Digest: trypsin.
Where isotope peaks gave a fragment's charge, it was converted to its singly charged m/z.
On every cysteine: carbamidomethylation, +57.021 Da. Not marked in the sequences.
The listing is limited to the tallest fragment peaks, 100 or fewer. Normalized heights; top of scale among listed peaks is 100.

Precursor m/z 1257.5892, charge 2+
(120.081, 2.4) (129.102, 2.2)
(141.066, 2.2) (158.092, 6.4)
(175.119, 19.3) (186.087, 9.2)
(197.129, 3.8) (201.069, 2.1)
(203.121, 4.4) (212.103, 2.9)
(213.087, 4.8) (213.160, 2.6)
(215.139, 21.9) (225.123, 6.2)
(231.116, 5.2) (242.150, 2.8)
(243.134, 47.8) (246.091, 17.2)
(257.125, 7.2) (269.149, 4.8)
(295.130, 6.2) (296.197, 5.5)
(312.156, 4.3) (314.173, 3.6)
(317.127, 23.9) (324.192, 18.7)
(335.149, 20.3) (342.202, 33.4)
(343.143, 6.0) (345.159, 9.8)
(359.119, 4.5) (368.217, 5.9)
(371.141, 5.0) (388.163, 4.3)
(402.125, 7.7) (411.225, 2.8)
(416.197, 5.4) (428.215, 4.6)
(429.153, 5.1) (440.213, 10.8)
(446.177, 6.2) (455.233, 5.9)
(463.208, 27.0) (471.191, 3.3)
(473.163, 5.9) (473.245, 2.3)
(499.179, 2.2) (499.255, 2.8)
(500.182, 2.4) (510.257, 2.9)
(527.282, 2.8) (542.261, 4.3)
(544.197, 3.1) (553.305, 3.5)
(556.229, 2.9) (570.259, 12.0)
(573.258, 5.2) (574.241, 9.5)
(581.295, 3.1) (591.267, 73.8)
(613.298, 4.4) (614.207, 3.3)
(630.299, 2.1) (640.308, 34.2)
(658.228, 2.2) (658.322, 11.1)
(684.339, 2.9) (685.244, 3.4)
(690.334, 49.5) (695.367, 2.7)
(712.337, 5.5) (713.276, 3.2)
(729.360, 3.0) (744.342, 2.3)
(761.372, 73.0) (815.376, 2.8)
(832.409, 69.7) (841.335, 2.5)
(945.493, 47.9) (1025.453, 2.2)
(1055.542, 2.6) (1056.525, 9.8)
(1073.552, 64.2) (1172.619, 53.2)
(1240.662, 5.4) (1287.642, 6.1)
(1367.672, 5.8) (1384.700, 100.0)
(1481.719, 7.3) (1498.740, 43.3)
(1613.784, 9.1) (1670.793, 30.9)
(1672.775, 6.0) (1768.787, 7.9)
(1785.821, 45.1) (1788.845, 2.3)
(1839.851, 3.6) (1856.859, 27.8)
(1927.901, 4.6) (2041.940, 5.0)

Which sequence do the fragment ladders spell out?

Taking the precursor at m/z 1257.5892 with its charge of 2+, we get a neutral mass of 2513.164 Da.

y ions read from the C-terminal end; the starting point is water plus a proton (19.018):
y1 175.119: +156.101 = R
y2 335.149: +160.030 = C(+57.02)
y3 463.208: +128.059 = Q
y4 591.267: +128.059 = Q
y5 690.334: +99.067 = V
y6 761.372: +71.038 = A
y7 832.409: +71.037 = A
y8 945.493: +113.084 = L/I
y9 1073.552: +128.059 = Q
y10 1172.619: +99.067 = V
y11 1287.642: +115.023 = D
y12 1384.700: +97.058 = P
y13 1498.740: +114.040 = N
y14 1613.784: +115.044 = D
y15 1670.793: +57.009 = G
y16 1785.821: +115.028 = perhaps D
y17 1856.859: +71.038 = A
y18 1927.901: +71.042 = A
y19 2041.940: +114.039 = N
Gap from the last y ion to MH+: 472.23 = an unresolved gap

b ions, from the N-terminus, starting at a proton (1.007):
b2 243.134: +242.127 = perhaps E + L/I, or K + N (order unknown)
b3 342.202: +99.068 = V
b4 473.245: +131.043 = M
b6 658.322: +185.077 = perhaps A + N, or G + Q (order unknown)
b7 729.360: +71.038 = A

Partial sequence: <gap 242.127>VMNAA<gap 115.028>GDNPDVQLAAVQQCR. Read L as L or I.

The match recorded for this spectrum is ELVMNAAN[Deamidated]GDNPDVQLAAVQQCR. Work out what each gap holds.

- EL: calculated 242.127, observed 242.127
- N[Deamidated]: calculated 115.027, observed 115.028
Whole peptide: calculated 2513.164 Da, measured 2513.164.

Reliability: secure
Marked peaks:
- 1384.700: y12
- 591.267: y4
- 761.372: y6
- 832.409: y7
- 1073.552: y9
- 1172.619: y10
- 690.334: y5
- 945.493: y8
- 243.134: b2
- 1785.821: y16
- 1498.740: y13
- 640.308: b6-H2O
- 342.202: b3
- 1670.793: y15
- 1856.859: y17
- 463.208: y3
- 317.127: internal-MNA
- 215.139: a2
- 335.149: y2
- 175.119: y1
- 324.192: b3-H2O
- 246.091: internal-MN
- 570.259: b5-NH3
- 658.322: b6
- 440.213: internal-PDVQ
- 1056.525: y9-NH3
- 345.159: internal-VMN
- 574.241: y4-NH3
- 186.087: internal-NA
- 1613.784: y14
- 1768.787: y16-NH3
- 402.125: internal-N[Deamidated]GDN
- 1481.719: y13-NH3
- 257.125: internal-QQ
- 158.092: y1-NH3
- 446.177: y3-NH3
- 225.123: b2-H2O
- 1287.642: y11
- 455.233: b4-H2O
- 1367.672: y12-NH3
- 712.337: b7-NH3
- 416.197: internal-VMNA
- 231.116: internal-VM
- 573.258: y4-H2O
- 2041.940: y19
- 213.087: internal-PD
- 1927.901: y18
- 359.119: internal-AN[Deamidated]GD
- 203.121: internal-VM-CO
- 312.156: internal-PDV
- 388.163: internal-MNAA
- 729.360: b7
- 684.339: y12-NH3++
- 212.103: internal-NP
- 242.150: internal-QL
- 815.376: y7-NH3
- 213.160: internal-LV
- 473.245: b4
- 744.342: y6-NH3